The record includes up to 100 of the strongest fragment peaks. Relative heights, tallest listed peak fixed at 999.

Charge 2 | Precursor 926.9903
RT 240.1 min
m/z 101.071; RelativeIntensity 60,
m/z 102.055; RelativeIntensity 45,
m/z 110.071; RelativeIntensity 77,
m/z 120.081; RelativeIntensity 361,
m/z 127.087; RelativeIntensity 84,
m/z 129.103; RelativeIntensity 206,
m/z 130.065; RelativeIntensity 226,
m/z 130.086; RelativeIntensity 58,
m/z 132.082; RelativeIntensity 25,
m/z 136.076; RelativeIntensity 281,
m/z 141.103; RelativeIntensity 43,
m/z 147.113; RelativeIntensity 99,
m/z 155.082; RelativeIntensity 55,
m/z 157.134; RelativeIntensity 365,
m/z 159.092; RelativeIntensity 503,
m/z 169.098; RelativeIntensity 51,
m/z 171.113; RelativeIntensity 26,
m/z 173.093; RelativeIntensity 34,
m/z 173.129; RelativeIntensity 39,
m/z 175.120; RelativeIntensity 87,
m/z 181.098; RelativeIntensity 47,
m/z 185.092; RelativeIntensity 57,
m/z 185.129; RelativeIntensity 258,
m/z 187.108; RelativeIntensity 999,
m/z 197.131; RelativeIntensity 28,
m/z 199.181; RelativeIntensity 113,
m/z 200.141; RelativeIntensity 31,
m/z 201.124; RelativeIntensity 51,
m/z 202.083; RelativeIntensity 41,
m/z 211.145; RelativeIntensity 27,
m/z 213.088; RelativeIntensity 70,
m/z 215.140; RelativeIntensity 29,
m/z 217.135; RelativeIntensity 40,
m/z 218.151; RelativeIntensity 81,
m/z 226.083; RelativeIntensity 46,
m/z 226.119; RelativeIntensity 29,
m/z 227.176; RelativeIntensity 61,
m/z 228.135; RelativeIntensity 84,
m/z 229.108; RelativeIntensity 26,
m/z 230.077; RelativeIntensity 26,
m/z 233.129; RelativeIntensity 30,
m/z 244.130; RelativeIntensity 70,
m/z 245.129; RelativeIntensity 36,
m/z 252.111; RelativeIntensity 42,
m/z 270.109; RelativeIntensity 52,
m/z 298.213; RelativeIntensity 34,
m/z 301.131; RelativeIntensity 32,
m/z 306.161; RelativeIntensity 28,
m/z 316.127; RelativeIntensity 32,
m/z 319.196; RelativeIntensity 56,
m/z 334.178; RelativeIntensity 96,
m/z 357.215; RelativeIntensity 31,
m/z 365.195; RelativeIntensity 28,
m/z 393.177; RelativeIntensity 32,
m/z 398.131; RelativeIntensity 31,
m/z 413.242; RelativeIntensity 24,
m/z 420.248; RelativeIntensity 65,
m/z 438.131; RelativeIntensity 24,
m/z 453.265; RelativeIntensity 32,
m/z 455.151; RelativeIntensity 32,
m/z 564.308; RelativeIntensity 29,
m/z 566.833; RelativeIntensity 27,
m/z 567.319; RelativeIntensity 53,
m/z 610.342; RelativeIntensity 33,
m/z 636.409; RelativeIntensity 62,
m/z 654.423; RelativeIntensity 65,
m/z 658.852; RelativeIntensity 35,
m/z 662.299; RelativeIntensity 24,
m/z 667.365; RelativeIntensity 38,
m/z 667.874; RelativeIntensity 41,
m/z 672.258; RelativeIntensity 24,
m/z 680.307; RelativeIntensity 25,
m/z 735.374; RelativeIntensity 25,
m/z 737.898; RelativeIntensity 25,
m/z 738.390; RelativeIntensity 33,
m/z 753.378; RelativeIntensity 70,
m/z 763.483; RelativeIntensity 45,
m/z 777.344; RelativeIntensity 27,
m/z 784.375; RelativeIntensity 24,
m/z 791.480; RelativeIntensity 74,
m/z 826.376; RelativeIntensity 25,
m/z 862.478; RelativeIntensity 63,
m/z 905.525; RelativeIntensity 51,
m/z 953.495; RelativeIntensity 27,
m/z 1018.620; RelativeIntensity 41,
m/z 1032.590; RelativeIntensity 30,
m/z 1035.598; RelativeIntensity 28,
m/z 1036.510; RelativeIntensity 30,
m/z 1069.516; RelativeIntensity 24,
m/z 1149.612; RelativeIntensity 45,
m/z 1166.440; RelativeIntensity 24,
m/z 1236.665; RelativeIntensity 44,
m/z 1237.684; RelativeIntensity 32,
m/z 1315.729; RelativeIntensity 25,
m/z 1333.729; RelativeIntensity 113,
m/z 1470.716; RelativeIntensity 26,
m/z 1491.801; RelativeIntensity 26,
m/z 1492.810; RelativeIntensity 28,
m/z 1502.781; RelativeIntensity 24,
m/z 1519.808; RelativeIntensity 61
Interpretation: AILDKLHNLNSNWFPA [confident, 99%]
Chemical formula: C86H129N23O23
Mass error: +1.6 ppm
Intensity explained: 57%
Bond coverage: 12 of 15
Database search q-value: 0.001
Neutral mass: 1851.966 Da
Order not shown by the fragments: A1-I2, K5-L6, P15-A16
Peak identities: 187.11 (y2) | 334.18 (y3) | 185.13 (b2) | 298.21 (b3) | 413.24 (b4) | 654.42 (b6) | 791.48 (b7) | 905.53 (b8) | 453.27 (b8^2+) | 1018.62 (b9) | 566.83 (b10^2+) | 610.34 (b11^2+) | 1333.73 (b12) | 667.37 (b12^2+) | 1519.81 (b13) | 169.10 (y2-H2O) | 636.41 (b6-H2O) | 1315.73 (b12-H2O) | 658.85 (b12-NH3^2+) | 1502.78 (b13-NH3) | 157.13 (a2) | 763.48 (a7) | 199.18 (internal IL-CO) | 200.14 (internal NL-CO) | 202.08 (internal NS) | 217.14 (internal FP-CO) | 227.18 (internal IL) | 228.14 (internal NL) | 244.13 (internal DK) | 245.13 (internal FP) | 252.11 (internal HN) | 301.13 (internal NW) | 316.13 (internal NSN) | 357.22 (internal LDK) | 365.20 (internal LHN) | 110.07 (immonium H) | 120.08 (immonium F) | 159.09 (immonium W)

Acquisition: Sample conditions: organism: human gut metagenome; material: feces; clinical group: healthy. Digested with trypsin. Run on orbitrap, fragmented with HCD.